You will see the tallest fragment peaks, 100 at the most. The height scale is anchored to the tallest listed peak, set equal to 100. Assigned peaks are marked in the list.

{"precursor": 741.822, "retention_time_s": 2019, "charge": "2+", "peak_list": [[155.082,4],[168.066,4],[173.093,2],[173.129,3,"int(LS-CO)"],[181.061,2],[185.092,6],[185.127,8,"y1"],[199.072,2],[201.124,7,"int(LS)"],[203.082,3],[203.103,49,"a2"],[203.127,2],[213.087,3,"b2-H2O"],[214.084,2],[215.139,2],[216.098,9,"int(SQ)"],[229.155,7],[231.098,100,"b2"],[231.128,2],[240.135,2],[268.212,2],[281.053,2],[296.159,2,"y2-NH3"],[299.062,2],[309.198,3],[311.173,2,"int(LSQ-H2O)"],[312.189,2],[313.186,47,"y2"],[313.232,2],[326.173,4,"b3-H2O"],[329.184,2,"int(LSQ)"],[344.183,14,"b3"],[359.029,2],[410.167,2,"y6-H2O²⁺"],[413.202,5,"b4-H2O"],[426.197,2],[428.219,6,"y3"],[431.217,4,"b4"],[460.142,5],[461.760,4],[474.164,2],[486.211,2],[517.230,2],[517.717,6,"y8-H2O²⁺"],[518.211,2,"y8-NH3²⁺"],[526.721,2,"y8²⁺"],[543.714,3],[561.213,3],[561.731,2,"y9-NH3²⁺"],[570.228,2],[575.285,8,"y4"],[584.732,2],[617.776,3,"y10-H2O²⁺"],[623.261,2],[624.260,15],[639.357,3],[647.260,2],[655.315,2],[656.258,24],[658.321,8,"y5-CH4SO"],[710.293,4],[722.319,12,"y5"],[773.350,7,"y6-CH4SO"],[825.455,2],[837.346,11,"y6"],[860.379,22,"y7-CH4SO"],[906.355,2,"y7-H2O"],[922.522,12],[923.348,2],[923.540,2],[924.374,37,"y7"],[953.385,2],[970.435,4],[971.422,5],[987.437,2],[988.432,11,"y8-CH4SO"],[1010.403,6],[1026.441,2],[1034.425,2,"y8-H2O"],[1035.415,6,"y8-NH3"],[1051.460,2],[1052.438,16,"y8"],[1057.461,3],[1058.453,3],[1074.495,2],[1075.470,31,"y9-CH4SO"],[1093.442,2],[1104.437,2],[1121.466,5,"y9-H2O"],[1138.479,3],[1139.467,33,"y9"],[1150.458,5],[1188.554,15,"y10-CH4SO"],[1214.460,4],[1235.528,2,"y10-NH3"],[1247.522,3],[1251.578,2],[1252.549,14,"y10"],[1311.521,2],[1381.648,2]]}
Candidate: TELSQSDM[Oxidation]FDQR[Label:13C(6)15N(4)] (confidence 99%)
Mods: oxidation on M8 and a heavy SILAC label on R12
Cleavages seen: 10 of 11
From protein: Eukaryotic peptide chain release factor subunit 1 (ETF1, P62495)
Location: 234-245
Taxon: Homo sapiens

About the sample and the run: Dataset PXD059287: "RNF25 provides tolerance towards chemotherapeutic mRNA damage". Source species: Homo sapiens. The study asks how cells tolerate RNA damage caused by the chemotherapeutic nucleoside analogue azacytidine, and identifies RNF25 as a resistance factor and GCN1/GCN2 as mediators of the integrated stress response. Triple-SILAC-labelled HAP1 cells of different genotypes (control AAVS, RNF25, GCN1 or GCN2 knockout) were treated with cytidine or azacytidine for 4 hours. Labels were pooled, and ubiquitylome (diGly) and phosphoproteome enrichments were analysed. Experimental condition: strain: HAP1; material: cells; dose: 5 µM; time: 4 hours; extract: diGly (ubiquitin remnant) peptide enrichment. Protease for the digest: trypsin. How were the spectra acquired? On Q Exactive Plus, using HCD.